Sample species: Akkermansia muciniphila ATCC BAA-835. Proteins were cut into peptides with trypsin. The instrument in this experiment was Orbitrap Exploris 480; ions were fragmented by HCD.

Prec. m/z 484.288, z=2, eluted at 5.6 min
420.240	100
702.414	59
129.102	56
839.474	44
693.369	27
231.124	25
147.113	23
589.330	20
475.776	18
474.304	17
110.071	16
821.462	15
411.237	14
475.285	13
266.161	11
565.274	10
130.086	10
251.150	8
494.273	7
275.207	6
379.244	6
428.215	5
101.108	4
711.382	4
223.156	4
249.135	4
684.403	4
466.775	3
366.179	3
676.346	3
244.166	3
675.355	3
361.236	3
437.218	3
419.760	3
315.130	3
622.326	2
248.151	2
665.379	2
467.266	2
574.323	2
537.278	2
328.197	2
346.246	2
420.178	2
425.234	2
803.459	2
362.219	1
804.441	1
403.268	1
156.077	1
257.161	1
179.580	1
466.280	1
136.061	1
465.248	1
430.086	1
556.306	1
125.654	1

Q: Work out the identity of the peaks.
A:
  147.113 y1
  275.207 y2
  346.246 y3
  403.268 y4
  474.304 y5
  589.330 y6
  702.414 y7
  839.474 y8
  420.240 y8^2
  266.161 b2
  379.244 b3
  494.273 b4
  622.326 b6
  693.369 b7
  821.462 b8
  411.237 b8^2
  129.102 y1-H2O
  130.086 y1-NH3
  684.403 y7-H2O
  248.151 b2-H2O
  249.135 b2-NH3
  361.236 b3-H2O
  362.219 b3-NH3
  675.355 b7-H2O
  676.346 b7-NH3
  803.459 b8-H2O
  804.441 b8-NH3
  101.108 a1
  466.280 a4
  475.285 precursor-H2O^2
  475.776 precursor-NH3^2
  223.156 int(HL-CO)
  251.150 int(HL)
  257.161 int(GAK)
  315.130 int(DAGA)
  328.197 int(AGAK)
  366.179 int(HLD)
  437.218 int(HLDA)
  110.071 immonium H

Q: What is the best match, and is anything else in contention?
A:
* KHLDAGAKK, 0.99

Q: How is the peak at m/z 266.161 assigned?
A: The ion b2 accounts for m/z 266.161: the first 2 residues (KH), charge 1+.